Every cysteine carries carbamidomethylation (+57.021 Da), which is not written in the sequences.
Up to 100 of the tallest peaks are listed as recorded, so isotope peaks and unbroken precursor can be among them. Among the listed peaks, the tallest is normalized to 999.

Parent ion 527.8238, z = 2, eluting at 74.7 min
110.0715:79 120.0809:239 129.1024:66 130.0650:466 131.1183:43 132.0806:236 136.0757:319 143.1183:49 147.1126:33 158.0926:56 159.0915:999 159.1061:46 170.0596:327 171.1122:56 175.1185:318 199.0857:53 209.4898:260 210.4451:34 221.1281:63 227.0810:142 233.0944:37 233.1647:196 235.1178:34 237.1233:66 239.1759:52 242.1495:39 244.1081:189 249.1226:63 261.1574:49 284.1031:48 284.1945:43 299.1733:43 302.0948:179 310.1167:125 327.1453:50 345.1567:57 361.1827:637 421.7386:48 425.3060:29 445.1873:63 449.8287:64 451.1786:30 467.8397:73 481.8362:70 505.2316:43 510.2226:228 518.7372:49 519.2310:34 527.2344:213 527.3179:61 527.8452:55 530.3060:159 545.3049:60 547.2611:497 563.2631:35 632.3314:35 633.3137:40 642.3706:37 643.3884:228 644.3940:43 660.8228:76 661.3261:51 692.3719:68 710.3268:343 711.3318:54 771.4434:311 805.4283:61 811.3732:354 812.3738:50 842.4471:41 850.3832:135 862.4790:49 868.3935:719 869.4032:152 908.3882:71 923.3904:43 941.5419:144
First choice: LGIQLQNIR (high, 90%)
Mods: none
Elemental formula: C46H83N15O13
Monoisotopic mass: 1053.6295 Da
Error: +3.4 ppm
Intensity explained: 13%
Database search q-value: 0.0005
From protein: Histidine phosphatase family protein (BSQ49_07110, A0A3Q8CDI3)
Position in protein: 40-48
Species: Liquorilactobacillus hordei
Residues the ladder does not order: Q6-I8
Interpreted peaks:
  175.12 y(1)
  530.31 y(4)
  643.39 y(5)
  771.44 y(6)
  941.54 y(8)
  171.11 b(2)
  284.19 b(3)
  158.09 y(1)-NH3
  143.12 a(2)
  644.39 y(5) isotope

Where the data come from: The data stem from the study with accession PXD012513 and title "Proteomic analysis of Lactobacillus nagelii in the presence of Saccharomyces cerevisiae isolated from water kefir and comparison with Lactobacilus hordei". Experimental condition: organism: Liquorilactobacillus hordei; strain: TMW 1.1822; material: whole culture cells; treatment: none (single culture); time: 10 hour; medium: water kefir medium. The proteins underwent trypsin digestion. Instrument and fragmentation method: Q Exactive HF, HCD.